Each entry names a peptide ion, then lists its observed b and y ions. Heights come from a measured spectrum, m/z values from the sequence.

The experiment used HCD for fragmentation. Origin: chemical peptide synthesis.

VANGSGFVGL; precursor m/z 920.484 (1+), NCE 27
285.156[93] [b3]
288.192[279] [y3]
342.177[116] [b4]
429.209[186] [b5]
435.260[93] [y4]
486.231[186] [b6]
579.314[93] [y6]
633.299[1000] [b7]
636.335[233] [y7]
732.367[860] [b8]
750.378[279] [y8]
821.415[93] [y9]

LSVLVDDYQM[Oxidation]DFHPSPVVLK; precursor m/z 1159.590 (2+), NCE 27
147.113[70] [y1]
201.123[60] [b2]
260.197[160] [y2]
300.192[430] [b3]
359.265[170] [y3]
413.276[390] [b4]
512.344[150] [b5]
555.386[260] [y5]
627.371[80] [b6]
642.419[70] [y6]
707.363[30] [y12^2+]
739.471[1000] [y7]
742.398[130] [b7]
788.895[70] [y13^2+]
846.409[100] [y14^2+]
876.530[240] [y8]
903.922[150] [y15^2+]
905.461[60] [b8]
953.456[160] [y16^2+]
980.461[30] [b17^2+]
1009.998[180] [y17^2+]
1023.599[250] [y9]
1029.996[50] [b18^2+]
1033.520[40] [b9]
1059.532[90] [y18^2+]
1086.538[70] [b19^2+]
1103.048[90] [y19^2+]
1138.625[150] [y10]
1180.555[30] [b10]
1285.661[140] [y11]
1295.582[70] [b11]
1413.719[100] [y12]
1442.651[40] [b12]
1576.783[130] [y13]
1579.710[230] [b13]
1691.810[120] [y14]
1763.795[50] [b15]
1806.837[220] [y15]
1905.905[90] [y16]
1959.916[30] [b17]

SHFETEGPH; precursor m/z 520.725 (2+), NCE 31
156.077[1000] [y1]
225.098[750] [b2]
253.130[300] [y2]
310.151[180] [y3]
372.167[150] [b3]
439.194[50] [y4]
477.209[270] [y8^2+]
501.209[40] [b4]
540.241[110] [y5]
602.257[30] [b5]
669.284[170] [y6]
788.321[60] [b7]
816.352[580] [y7]

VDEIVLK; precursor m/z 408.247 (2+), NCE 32
147.113[370] [y1]
215.103[310] [b2]
260.197[670] [y2]
344.145[100] [b3]
359.265[400] [y3]
457.229[500] [b4]
472.349[190] [y4]
601.392[400] [y5]
716.419[1000] [y6]

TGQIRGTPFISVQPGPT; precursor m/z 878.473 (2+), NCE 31
217.118[490] [y2]
274.140[190] [y3]
371.193[1000] [y4]
479.759[10] [b9^2+]
499.251[50] [y5]
556.320[10] [b5]
579.817[20] [b11^2+]
685.352[10] [y7]
714.389[90] [b7]
958.510[60] [b9]
1042.557[10] [y10]
1071.595[100] [b10]
1158.627[40] [b11]
1257.695[110] [b12]
1385.754[660] [b13]
1539.828[40] [b15]

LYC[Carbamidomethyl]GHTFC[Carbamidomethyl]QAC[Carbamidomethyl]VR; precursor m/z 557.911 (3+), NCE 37
175.119[560] [y1]
274.187[160] [y2]
277.155[140] [b2]
434.218[390] [y3]
505.255[600] [y4]
589.763[270] [y9^2+]
618.274[90] [y10^2+]
631.266[20] [b5]
633.314[430] [y5]
698.289[200] [y11^2+]
732.313[30] [b6]
779.821[100] [y12^2+]
793.344[710] [y6]
879.382[20] [b7]
940.413[920] [y7]
1039.412[10] [b8]
1041.460[1000] [y8]
1178.519[80] [y9]
1235.541[150] [y10]

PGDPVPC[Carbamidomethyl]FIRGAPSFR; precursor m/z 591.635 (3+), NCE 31
155.081[60] [b2]
175.119[40] [y1]
270.108[310] [b3]
367.161[40] [b4]
466.230[40] [b5]
634.331[20] [y6]
654.338[400] [y11^2+]
703.872[50] [y12^2+]
752.398[1000] [y13^2+]
809.912[100] [y14^2+]
838.422[250] [y15^2+]

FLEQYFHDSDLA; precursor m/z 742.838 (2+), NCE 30
203.139[240] [y2]
261.160[1000] [b2]
390.202[240] [b3]
518.261[90] [b4]
641.772[280] [b10^2+]
657.284[380] [y6]
681.324[80] [b5]
804.352[240] [y7]
828.393[30] [b6]
965.452[50] [b7]
967.416[260] [y8]
1080.479[70] [b8]
1095.474[130] [y9]
1167.510[50] [b9]
1224.517[470] [y10]
1282.537[760] [b10]
1337.601[70] [y11]
1395.622[30] [b11]

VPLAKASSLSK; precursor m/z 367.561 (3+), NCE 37
147.113[520] [y1]
197.128[90] [b2]
234.145[1000] [y2]
347.229[230] [y3]
360.716[160] [y7^2+]
396.235[120] [y8^2+]
434.261[320] [y4]
452.777[60] [y9^2+]
521.293[490] [y5]
592.330[950] [y6]
720.425[370] [y7]
791.462[370] [y8]
904.546[60] [y9]